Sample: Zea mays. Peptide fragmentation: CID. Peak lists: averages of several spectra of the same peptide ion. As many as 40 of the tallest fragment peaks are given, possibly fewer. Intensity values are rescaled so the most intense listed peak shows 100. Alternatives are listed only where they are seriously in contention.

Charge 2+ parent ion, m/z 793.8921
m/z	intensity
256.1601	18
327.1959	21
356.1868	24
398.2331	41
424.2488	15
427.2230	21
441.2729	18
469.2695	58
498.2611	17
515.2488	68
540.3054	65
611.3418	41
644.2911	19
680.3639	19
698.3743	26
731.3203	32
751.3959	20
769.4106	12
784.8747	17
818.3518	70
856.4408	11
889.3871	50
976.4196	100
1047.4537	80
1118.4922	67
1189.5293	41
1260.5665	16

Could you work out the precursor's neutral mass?
1585.770 Da [(m/z − 1.00728) × 2].

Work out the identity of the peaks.
976.4196 [y10] | 1047.4537 [y11] | 818.3518 [y8] | 515.2488 [y5] | 1118.4922 [y12] | 540.3054 [b7] | 469.2695 [b6] | 889.3871 [y9] | 611.3418 [b8] | 1189.5293 [y13] | 398.2331 [b5] | 731.3203 [y7] | 698.3743 [b9] | 327.1959 [b4] | 751.3959 [b10-H2O] | 644.2911 [y6] | 680.3639 [b9-H2O] | 441.2729 [a6] | 256.1601 [b3] | 784.8747 [parent-H2O²⁺] | 1260.5665 [y14] | 769.4106 [b10] | 856.4408 [b11]

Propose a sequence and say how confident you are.
LAAAAAAASASSEPGGER
P(correct): 0.99
Alternatives: -

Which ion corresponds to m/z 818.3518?
m/z 818.3518 corresponds to y8, i.e. the last 8 residues (SSEPGGER), charge 1+.

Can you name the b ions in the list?
b3, b4, b5, b6, b7, b8, b9, b10 and b11.

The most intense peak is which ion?
The identity of the m/z 976.4196 peak is y10: the last 10 residues (SASSEPGGER), charge 1+.